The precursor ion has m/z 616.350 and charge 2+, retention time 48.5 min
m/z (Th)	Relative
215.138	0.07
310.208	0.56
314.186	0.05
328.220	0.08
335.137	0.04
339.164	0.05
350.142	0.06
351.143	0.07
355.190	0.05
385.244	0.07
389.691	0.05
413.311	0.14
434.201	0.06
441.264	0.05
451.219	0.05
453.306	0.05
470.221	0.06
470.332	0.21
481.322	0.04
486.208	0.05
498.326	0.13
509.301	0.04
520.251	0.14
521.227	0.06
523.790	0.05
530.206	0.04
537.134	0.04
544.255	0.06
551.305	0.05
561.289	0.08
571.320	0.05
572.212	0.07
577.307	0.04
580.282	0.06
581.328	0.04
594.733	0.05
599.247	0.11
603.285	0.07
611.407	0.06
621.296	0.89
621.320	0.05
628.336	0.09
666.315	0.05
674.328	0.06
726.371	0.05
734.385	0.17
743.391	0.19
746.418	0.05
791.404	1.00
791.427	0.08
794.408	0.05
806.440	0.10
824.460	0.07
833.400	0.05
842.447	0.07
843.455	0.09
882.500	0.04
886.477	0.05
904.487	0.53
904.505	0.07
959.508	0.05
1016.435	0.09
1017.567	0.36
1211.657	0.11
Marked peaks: {"y8": 791.40, "y6": 621.30, "b3-H2O": 310.21, "y9": 904.49, "y10": 1017.57, "a5": 470.33, "y7": 734.39, "b5": 498.33, "b3": 328.22, "y6-H2O": 603.29, "b2": 215.14, "internal-TLLG": 385.24, "internal-PDH": 350.14, "b6": 611.41, "y9-H2O": 886.48}
Candidate: ITLLGLPDHPGV
Est. probability: 0.85
Other possibilities: none
Chemical formula: C57H94N14O16 | Intensity explained: 57% | Cleavages seen: 5 of 11 | Source protein: Aspartokinase (CCNA_00886, A0A0H3C6R1) | Residues: 273-284 | Measured neutral mass: 1230.685 Da | Specificity: one end was not made by the enzyme

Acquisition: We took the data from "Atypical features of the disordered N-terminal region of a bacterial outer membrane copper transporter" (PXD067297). Derived from Caulobacter vibrioides NA1000. Sample conditions: strain: NA1000; medium: PYE. Proteins were digested with trypsin. The peptides were measured on timsTOF Pro.